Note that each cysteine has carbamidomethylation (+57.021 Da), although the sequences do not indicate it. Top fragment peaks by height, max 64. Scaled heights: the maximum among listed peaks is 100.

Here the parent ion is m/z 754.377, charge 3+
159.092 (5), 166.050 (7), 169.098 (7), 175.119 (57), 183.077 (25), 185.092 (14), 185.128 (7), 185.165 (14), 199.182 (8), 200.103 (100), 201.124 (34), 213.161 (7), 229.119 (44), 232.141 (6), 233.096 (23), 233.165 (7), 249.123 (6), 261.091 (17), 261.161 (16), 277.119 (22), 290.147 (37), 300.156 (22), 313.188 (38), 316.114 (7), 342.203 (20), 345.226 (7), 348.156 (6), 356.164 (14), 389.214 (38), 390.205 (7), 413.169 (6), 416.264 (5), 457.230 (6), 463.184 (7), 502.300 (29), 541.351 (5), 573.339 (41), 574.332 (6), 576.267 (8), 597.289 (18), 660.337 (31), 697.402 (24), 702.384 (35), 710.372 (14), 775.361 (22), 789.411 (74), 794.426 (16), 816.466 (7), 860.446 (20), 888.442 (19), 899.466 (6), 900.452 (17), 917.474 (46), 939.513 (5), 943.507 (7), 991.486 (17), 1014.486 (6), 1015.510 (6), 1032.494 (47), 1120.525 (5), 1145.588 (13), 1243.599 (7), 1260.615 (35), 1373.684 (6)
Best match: AQIFEADLLDLDQSEALVDR
Match confidence: 0.90
Molecular formula: C98H157N25O36
Matched intensity: 78%
Protein's organism: Paracoccus denitrificans
Precursor neutral mass: 2260.109 Da
Stretches of unproven order: A1-Q2, F4-A6
Ion assignments:
200.10 b2+
789.41 y7+
175.12 y1+
1032.49 y9+
917.47 y8+
229.12 internal DL
573.34 y5+
313.19 b3+
389.21 y3+
290.15 y2+
1260.62 y11+
702.38 y6+
201.12 internal DL-CO
660.34 b6+
502.30 y4+
183.08 b2-NH3+
277.12 internal FE
775.36 b7+
300.16 internal ADL
342.20 internal DLL
888.44 b8+
900.45 y8-NH3+
261.16 internal IF
185.17 internal LV-CO
1145.59 y10+
316.11 internal EAD
1243.60 y11-NH3+
233.17 internal IF-CO
390.21 internal IFE
463.18 internal FEAD
185.13 internal AL
213.16 internal LV
249.12 internal FE-CO
899.47 y8-H2O+
457.23 internal DLLD
348.16 internal FEA
1373.68 y12+
1014.49 y9-H2O+

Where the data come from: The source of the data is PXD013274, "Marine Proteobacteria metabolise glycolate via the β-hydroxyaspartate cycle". The sample originates from Paracoccus denitrificans PD1222. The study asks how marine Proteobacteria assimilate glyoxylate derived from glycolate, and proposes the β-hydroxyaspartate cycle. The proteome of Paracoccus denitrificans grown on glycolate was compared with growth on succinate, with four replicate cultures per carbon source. Recorded for this sample: strain: PD1222; material: cells; time: mid-exponential phase; extract: SDS lysate, tryptic peptides (SP3). The protein sample was treated with trypsin for digestion. Note that the instrument was Q Exactive.